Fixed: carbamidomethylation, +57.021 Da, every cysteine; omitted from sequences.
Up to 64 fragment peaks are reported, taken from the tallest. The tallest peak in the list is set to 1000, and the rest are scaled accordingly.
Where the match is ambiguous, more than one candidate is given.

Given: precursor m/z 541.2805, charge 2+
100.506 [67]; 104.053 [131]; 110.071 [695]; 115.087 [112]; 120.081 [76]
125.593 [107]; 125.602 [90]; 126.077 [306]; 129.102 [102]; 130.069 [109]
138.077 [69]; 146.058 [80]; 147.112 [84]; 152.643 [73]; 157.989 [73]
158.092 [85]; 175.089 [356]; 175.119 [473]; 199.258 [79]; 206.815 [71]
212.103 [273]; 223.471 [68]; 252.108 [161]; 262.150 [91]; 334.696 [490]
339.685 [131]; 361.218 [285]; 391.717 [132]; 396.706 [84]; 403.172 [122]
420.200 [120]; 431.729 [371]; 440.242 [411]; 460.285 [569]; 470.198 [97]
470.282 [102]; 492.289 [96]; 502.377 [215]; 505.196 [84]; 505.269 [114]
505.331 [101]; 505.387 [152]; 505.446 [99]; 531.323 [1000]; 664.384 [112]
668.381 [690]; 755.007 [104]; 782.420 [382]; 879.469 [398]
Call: MAPNHAVVSR - firm
Mods: none
Molecular formula: C45H76N16O13S
Calculated monoisotopic mass: 1080.5498 Da
Mass error: -3.1 ppm
Backbone bonds with an ion: 8 of 9
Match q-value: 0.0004
Protein's organism: Homo sapiens
Specificity: one end was not made by the enzyme
Stretches of unproven order: M1-A2
Fragment assignments:
m/z 104.053: immonium M
m/z 110.071: immonium H
m/z 158.092: y1-NH3
m/z 175.089: a2
m/z 175.119: y1
m/z 212.103: internal-PN
m/z 252.108: internal-NH
m/z 262.150: y2
m/z 334.696: y6^2
m/z 361.218: y3
m/z 391.717: y7^2
m/z 420.200: internal-APNH
m/z 431.729: y8-NH3^2
m/z 440.242: y8^2
m/z 460.285: y4
m/z 531.323: y5
m/z 668.381: y6
m/z 782.420: y7
m/z 879.469: y8

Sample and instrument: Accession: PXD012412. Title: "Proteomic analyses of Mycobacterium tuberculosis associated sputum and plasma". The study's record names Mycobacterium tuberculosis and Homo sapiens. Conditions of this sample: extract: FASP tryptic digest. The sample was digested using trypsin. Which instrument and fragmentation? Q Exactive and HCD.